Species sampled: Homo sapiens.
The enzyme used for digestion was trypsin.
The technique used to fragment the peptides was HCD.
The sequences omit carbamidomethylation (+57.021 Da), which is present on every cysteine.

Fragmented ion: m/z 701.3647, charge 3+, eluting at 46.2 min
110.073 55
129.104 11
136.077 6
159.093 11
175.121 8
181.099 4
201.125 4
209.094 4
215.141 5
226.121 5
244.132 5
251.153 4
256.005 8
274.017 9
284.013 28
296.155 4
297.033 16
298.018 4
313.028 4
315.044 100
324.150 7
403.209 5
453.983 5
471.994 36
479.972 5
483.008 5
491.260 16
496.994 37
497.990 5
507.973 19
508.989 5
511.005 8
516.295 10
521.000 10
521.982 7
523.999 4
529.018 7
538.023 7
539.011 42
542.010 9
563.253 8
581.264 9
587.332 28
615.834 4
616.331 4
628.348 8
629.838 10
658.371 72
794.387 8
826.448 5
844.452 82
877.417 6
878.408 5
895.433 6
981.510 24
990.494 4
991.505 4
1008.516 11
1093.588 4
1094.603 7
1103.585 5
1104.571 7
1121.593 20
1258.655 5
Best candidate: [Gln->pyro-Glu]-QPDKENVTLLHWAAINNR
ID confidence: 0.90
Modified residues: cyclisation to pyroglutamate on the N-terminus
Formula: C93H144N28O28
Protein match: Palmitoyltransferase ZDHHC17 (ZDHHC17, Q8IUH5)
Species: Homo sapiens
Precursor neutral mass: 2101.072 Da
Order taken from the database: Q1-P2, D3-E5, N6-T8
Marked peaks: [(844.452, "y7"), (658.371, "y6"), (110.073, "imm. H"), (587.332, "y5"), (981.510, "y8"), (1121.593, "b10"), (491.260, "y8^2"), (1008.516, "b9"), (159.093, "imm. W"), (516.295, "y4"), (629.838, "b11^2"), (581.264, "b5"), (175.121, "y1"), (563.253, "b5-H2O"), (1104.571, "b10-NH3"), (1094.603, "y9"), (324.150, "internal HW"), (895.433, "b8"), (877.417, "b8-H2O"), (1258.655, "b11"), (244.132, "internal DK"), (403.209, "y3"), (1103.585, "b10-H2O"), (215.141, "internal TL"), (878.408, "b8-NH3"), (209.094, "b2"), (296.155, "internal HW-CO"), (181.099, "a2"), (251.153, "internal LH"), (991.505, "b9-H2O isotope"), (990.494, "b9-H2O"), (201.125, "internal VT")]